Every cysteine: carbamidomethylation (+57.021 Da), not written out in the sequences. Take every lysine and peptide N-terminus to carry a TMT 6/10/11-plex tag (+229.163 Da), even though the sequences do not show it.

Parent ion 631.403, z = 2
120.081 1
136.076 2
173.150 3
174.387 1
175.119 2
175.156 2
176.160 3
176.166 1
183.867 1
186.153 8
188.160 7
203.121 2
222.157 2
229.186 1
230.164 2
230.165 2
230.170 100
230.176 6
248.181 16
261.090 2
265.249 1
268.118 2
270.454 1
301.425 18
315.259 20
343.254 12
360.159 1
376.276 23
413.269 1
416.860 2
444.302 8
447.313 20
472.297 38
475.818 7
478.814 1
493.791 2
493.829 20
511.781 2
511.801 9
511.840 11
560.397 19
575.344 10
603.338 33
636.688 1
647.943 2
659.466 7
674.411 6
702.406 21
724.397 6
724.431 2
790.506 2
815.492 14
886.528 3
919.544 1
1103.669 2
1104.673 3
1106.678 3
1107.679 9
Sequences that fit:
* LEMVLAK (0.99)
Share of listed intensity explained: 67%
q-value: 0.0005
Observed mass: 1260.791 Da
Order not shown by the fragments: none
Peak identities:
| m/z | ion |
|---|---|
| 376.28 | y1 |
| 447.31 | y2 |
| 560.40 | y3 |
| 659.47 | y4 |
| 790.51 | y5 |
| 919.54 | y6 |
| 343.25 | b1 |
| 472.30 | b2 |
| 603.34 | b3 |
| 702.41 | b4 |
| 815.49 | b5 |
| 886.53 | b6 |
| 315.26 | a1 |
| 444.30 | a2 |
| 575.34 | a3 |
| 674.41 | a4 |
| 261.09 | internal-EM |
| 360.16 | internal-EMV |
| 230.17 | whole tag |

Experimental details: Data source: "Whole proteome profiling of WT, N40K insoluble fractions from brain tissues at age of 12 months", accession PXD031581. Taxon: Mus musculus. Sample conditions: run type: fraction series; material: hippocampus; time: 12 months of age; extract: RIPA-insoluble fraction (8 M urea, 2% SDS); tmt mix: wild type and N40K transgenic; fraction: 32. The digesting enzyme was trypsin. MS instrument: Q Exactive HF | fragmentation: HCD.